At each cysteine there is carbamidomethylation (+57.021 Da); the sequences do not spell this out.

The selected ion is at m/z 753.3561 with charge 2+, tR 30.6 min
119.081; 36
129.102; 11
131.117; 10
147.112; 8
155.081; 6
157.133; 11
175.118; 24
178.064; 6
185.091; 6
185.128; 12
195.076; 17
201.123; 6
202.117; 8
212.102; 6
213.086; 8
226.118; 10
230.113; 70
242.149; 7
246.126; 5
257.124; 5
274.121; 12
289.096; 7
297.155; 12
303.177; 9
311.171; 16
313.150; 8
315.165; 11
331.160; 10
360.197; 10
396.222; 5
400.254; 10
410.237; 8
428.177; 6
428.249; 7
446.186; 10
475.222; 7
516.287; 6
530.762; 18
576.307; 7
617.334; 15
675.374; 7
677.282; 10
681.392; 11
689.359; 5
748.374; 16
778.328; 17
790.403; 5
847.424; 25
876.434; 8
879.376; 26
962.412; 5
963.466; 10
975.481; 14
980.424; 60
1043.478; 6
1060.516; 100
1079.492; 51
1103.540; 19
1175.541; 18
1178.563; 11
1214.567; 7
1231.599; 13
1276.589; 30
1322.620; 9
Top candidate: TQTDPSQMTNVQR [99%]
Theoretical neutral mass: 1504.6940 Da
Mass error: +2.4 ppm
Matched intensity: 43%
Cleavages seen: 10 of 12
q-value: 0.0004
From protein: Junction plakoglobin a (JUP, A0A671TTF4)
Protein positions: 90-102
Protein's organism: Sparus aurata
Peptide ends: one end was not made by the enzyme
Matched peaks: {"175.118": "y1", "185.091": "internal PS", "202.117": "a2", "212.102": "b2-H2O", "213.086": "b2-NH3", "230.113": "b2", "297.155": "internal TNV-H2O", "303.177": "y2", "313.150": "b3-H2O", "315.165": "internal TNV", "331.160": "b3", "428.177": "b4-H2O", "446.186": "b4", "516.287": "y4", "530.762": "y9^2+", "617.334": "y5", "748.374": "y6", "876.434": "y7", "963.466": "y8", "1060.516": "y9", "1175.541": "y10", "1276.589": "y11"}

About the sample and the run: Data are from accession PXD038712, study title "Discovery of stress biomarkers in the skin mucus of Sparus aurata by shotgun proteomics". Origin (species): Sparus aurata. enzyme=trypsin. Source instrument: Q Exactive.